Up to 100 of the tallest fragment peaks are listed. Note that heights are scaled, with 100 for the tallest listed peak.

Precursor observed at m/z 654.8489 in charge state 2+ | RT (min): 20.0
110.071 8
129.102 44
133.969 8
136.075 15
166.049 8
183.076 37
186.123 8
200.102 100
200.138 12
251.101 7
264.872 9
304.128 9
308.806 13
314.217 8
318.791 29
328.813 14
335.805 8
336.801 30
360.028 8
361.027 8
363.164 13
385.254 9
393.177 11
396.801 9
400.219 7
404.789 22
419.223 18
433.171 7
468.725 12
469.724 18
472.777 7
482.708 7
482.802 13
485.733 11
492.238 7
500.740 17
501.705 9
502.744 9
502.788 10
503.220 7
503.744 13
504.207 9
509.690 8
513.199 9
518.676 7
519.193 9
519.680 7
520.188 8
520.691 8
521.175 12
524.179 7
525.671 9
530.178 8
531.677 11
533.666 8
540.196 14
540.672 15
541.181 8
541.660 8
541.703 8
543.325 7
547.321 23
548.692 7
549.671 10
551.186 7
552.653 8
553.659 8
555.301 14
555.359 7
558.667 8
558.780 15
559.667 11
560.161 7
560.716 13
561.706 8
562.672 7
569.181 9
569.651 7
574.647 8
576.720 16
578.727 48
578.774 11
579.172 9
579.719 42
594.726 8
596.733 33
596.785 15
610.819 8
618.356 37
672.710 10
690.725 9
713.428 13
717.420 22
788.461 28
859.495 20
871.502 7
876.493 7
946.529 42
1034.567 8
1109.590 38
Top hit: AQYSAAVAKGKSAG (confidence 99%)
Mods: none
Mass error: -0.1 ppm
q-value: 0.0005
Source protein: Inter-alpha-trypsin inhibitor heavy chain H4 (ITIH4, Q14624)
Organism: Homo sapiens
Residues the ladder does not order: A1-Q2, G10-G14
Peaks accounted for: 136.075 Y immonium; 183.076 b2-NH3; 200.102 b2; 314.217 int(KGK); 363.164 b3; 385.254 int(AKGK); 393.177 int(YSAA); 419.223 y5; 433.171 b4-NH3; 503.220 b5-H2O; 504.207 b5-NH3; 547.321 y6; 555.301 y12^2; 610.819 y13-NH3^2; 618.356 y7; 717.420 y8; 788.461 y9; 859.495 y10; 946.529 y11; 1109.590 y12

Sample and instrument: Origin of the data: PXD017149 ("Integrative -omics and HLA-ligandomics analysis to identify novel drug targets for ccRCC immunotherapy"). organism=Homo sapiens. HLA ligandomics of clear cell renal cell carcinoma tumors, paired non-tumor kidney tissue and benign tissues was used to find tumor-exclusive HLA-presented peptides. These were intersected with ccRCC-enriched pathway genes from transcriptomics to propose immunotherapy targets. Digestion: none; peptides measured without protease treatment. Precursors were fragmented using HCD; instrument: LTQ Orbitrap.